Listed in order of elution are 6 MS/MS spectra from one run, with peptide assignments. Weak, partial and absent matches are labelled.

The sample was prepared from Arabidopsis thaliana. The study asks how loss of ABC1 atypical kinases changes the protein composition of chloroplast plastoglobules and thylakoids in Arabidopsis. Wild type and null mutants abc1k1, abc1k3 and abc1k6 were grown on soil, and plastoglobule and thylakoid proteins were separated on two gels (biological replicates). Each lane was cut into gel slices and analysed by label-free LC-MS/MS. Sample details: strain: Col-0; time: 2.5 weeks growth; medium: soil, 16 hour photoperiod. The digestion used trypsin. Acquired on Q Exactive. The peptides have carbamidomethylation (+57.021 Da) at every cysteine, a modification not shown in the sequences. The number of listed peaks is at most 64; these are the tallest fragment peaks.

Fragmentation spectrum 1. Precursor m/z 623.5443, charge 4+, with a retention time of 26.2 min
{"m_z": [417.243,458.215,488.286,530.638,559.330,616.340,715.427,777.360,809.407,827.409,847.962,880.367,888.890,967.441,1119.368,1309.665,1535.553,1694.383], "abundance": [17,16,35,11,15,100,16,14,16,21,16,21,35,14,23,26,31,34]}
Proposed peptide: ANEGNNVDTGHHGEVTSGVGAAIER (confidence 60%); or something else (confidence 40%)
Peak annotations: y3 = 417.243 | y4 = 488.286 | y5 = 559.330 | y6 = 616.340 | y7 = 715.427 | b18²⁺ = 888.890 | b18-NH3²⁺ = 880.367

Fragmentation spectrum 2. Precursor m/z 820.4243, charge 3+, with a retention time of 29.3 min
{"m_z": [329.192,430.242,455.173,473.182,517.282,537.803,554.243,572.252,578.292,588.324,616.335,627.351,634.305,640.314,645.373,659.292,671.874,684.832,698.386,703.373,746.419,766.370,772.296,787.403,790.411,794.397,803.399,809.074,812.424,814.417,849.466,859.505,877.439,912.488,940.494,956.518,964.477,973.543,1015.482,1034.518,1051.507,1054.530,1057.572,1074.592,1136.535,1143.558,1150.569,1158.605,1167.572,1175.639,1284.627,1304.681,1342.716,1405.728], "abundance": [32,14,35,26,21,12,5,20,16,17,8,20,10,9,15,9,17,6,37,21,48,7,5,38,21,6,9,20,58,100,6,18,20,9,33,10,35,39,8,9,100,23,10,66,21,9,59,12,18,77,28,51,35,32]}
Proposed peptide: IRDELANQNTETTNLTNKLDR (confidence 99%)
Bonds covered: 12 of 20
Peak annotations: y5 = 645.373 | y6 = 746.419 | y7 = 859.505 | y8 = 973.543 | y9 = 1074.592 | y9²⁺ = 537.803 | y10 = 1175.639 | y10²⁺ = 588.324 | y11 = 1304.681 | y12 = 1405.728 | y12²⁺ = 703.373 | b5 = 627.351 | b6 = 698.386 | b7 = 812.424 | b8 = 940.494 | b9 = 1054.530 | b10²⁺ = 578.292 | b11 = 1284.627 | y8-NH3 = 956.518 | y9-NH3 = 1057.572 | y10-NH3 = 1158.605 | b11-NH3²⁺ = 634.305 | b12-NH3²⁺ = 684.832 | a8 = 912.488 | p-H2O³⁺ = 814.417

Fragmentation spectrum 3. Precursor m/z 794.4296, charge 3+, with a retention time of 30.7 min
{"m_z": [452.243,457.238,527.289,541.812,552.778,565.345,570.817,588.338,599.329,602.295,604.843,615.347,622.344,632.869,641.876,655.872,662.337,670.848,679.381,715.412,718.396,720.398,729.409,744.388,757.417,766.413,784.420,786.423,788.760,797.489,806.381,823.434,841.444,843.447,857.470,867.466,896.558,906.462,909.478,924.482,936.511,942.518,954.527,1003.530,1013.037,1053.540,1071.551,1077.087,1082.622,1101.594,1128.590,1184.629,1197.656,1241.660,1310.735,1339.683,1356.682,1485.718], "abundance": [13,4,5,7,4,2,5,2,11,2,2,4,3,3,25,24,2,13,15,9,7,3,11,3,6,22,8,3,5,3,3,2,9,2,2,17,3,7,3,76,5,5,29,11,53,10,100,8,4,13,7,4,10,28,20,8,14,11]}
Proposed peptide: VEKPKSKVEDGIFGTSGGIGFTK (confidence 99%)
Bonds covered: 12 of 22
Peak annotations: y7 = 679.381 | y8 = 766.413 | y9 = 867.466 | y10 = 924.482 | y11 = 1071.551 | y12 = 1184.629 | y13 = 1241.660 | y14 = 1356.682 | y15 = 1485.718 | y20²⁺ = 1013.037 | y21²⁺ = 1077.087 | y21³⁺ = 718.396 | b7 = 797.489 | b8 = 896.558 | b10²⁺ = 570.817 | b11 = 1197.656 | b11²⁺ = 599.329 | b12 = 1310.735 | b12²⁺ = 655.872 | b13²⁺ = 729.409 | y10-H2O = 906.462 | y11-H2O = 1053.540 | b13-H2O²⁺ = 720.398 | b16-NH3²⁺ = 843.447 | p-NH3³⁺ = 788.760

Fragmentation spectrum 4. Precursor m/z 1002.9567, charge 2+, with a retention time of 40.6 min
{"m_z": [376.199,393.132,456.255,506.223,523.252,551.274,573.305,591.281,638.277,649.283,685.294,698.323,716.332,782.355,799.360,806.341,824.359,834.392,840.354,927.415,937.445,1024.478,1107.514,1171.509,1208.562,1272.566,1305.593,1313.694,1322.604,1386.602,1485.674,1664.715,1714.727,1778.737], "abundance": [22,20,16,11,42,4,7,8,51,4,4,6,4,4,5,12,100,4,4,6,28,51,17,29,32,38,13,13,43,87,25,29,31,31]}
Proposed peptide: LINDYNTM(+15.99)SIWDFNDK (confidence 99%)
Bonds covered: 9 of 15
Peak annotations: y4 = 523.252 | y5 = 638.277 | y6 = 824.359 | y7 = 937.445 | y8 = 1024.478 | y9 = 1171.509 | y10 = 1272.566 | y11 = 1386.602 | y14 = 1778.737 | b7 = 834.392 | y4-NH3 = 506.223 | y6-H2O = 806.341 | y9-CH4SO = 1107.514 | y10-CH4SO = 1208.562 | y11-CH4SO = 1322.604 | y11-NH3²⁺ = 685.294 | y12-CH4SO = 1485.674 | b6-NH3 = 716.332

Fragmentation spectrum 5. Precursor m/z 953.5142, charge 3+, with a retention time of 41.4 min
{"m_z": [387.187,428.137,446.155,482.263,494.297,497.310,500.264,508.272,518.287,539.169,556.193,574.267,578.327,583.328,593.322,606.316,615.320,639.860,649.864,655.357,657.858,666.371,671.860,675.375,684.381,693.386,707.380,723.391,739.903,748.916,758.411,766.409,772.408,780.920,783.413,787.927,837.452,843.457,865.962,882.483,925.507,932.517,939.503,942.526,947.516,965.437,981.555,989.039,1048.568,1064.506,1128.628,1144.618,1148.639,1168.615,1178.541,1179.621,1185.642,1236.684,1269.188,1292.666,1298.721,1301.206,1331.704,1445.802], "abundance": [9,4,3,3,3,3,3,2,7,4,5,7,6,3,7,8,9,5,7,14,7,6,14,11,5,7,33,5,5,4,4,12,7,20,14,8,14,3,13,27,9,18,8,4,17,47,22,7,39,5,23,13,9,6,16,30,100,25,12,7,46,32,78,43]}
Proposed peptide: EKELANGRLAM(+15.99)LAFLGFVVQHNVTGK (confidence 99%)
Bonds covered: 15 of 25
Peak annotations: y5 = 518.287 | y6 = 655.357 | y7 = 783.413 | y8 = 882.483 | y9 = 981.555 | y10 = 1128.628 | y11 = 1185.642 | y11²⁺ = 593.322 | y12 = 1298.721 | y12²⁺ = 649.864 | y13 = 1445.802 | y13²⁺ = 723.391 | y21²⁺ = 1144.618 | y23²⁺ = 1236.684 | y24²⁺ = 1301.206 | b3 = 387.187 | b4 = 500.264 | b11²⁺ = 615.320 | b12²⁺ = 671.860 | b13²⁺ = 707.380 | b14²⁺ = 780.920 | b15²⁺ = 837.452 | b16²⁺ = 865.962 | b17²⁺ = 939.503 | b18²⁺ = 989.039 | y11-NH3 = 1168.615 | y24-NH3²⁺ = 1292.666 | b4-H2O = 482.263 | b11-H2O²⁺ = 606.316 | b14-NH3²⁺ = 772.408 | b23-NH3²⁺ = 1269.188 | p-H2O³⁺ = 947.516

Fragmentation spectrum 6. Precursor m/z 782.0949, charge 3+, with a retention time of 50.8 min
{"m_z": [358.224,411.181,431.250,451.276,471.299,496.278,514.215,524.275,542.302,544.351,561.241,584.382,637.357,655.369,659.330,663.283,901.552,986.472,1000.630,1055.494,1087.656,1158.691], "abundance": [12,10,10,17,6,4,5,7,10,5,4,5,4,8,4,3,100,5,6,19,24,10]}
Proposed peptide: ELDALLSDESLASVPFLILGNK (confidence 90%)
Bonds covered: 7 of 21
Peak annotations: y5 = 544.351 | y8 = 901.552 | y8²⁺ = 451.276 | y9 = 1000.630 | y10 = 1087.656 | y11 = 1158.691 | b6 = 655.369 | b9 = 986.472 | b5-H2O = 524.275 | b6-H2O = 637.357 | b10-H2O = 1055.494 | int(PFLI) = 471.299 | int(PFLIL) = 584.382